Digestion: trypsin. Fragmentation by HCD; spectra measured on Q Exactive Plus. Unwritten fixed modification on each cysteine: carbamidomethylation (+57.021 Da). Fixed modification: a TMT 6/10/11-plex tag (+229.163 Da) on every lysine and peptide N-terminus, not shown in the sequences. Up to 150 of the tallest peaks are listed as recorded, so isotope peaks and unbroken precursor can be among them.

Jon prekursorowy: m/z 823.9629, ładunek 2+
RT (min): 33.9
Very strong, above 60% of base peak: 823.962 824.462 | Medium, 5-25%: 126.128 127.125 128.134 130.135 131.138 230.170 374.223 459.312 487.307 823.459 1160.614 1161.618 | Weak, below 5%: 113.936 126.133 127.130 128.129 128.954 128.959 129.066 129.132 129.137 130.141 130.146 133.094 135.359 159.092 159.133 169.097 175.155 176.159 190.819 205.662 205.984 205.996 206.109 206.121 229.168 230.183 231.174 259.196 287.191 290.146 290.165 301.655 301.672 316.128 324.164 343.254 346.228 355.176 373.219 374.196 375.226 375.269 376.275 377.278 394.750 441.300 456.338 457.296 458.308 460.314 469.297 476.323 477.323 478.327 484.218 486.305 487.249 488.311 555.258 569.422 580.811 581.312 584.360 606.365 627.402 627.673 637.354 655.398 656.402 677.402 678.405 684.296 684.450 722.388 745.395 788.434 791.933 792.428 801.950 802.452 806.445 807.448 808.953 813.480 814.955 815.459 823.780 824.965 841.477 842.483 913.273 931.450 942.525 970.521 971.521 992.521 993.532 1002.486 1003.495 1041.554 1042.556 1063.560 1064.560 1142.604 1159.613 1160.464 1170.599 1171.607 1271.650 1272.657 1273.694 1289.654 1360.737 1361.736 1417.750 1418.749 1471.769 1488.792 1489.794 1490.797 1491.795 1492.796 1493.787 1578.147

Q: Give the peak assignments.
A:
823.962,parent 2+
824.462,parent 2+ M+1
487.307,b3
1160.614,y8
130.135,reporter ion
374.223,b2
459.312,a3
230.170,cleaved tag
126.128,reporter ion
1161.618,y8 M+1
127.125,reporter ion
128.134,reporter ion
131.138,reporter ion
477.323,y2
130.141,reporter ion
677.402,y4
129.132,reporter ion
376.275,y1
488.311,b3 M+1
655.398,b5
815.459,parent-H2O 2+ M+1
992.521,y6
814.955,parent-H2O 2+
606.365,y3
806.445,y5
1170.599,b9
970.521,b7
287.191,b1
580.811,y8 2+
841.477,b6
460.314,a3 M+1
1063.560,y7
346.228,a2
375.226,b2 M+1
1041.554,b8
469.297,b3-H2O
993.532,y6 M+1
1271.650,b10
478.327,y2 M+1
1171.607,b9 M+1
1273.694,y9
584.360,b4
1361.736,y10 M+1
971.521,b7 M+1
627.402,a5
1360.737,y10
1272.657,b10 M+1
637.354,y9 2+
159.092,W immonium
807.448,y5 M+1
1142.604,y8-H2O
129.137,reporter ion
824.965,parent 2+ M+2
813.480,a6
788.434,y5-H2O
484.218,internal PAWE
678.405,y4 M+1
684.296,internal PAWEAE
127.130,reporter ion
128.129,reporter ion
231.174,cleaved tag M+1
126.133,reporter ion
555.258,internal PAWEA
656.402,b5 M+1
355.176,internal PAW
942.525,a7
1042.556,b8 M+1
316.128,internal WE
377.278,y1 M+1
842.483,b6 M+1
581.312,y8 2+ M+1
259.196,a1
1064.560,y7 M+1
169.097,internal PA
130.146,reporter ion

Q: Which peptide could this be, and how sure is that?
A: {"GSIPAWEAETK": 0.99}

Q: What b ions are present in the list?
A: b1, b2, b3, b4, b5, b6, b7, b8, b9 and b10.

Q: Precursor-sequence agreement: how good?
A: The calculated m/z equals 823.9613; accordingly, the error equals +1.9 ppm.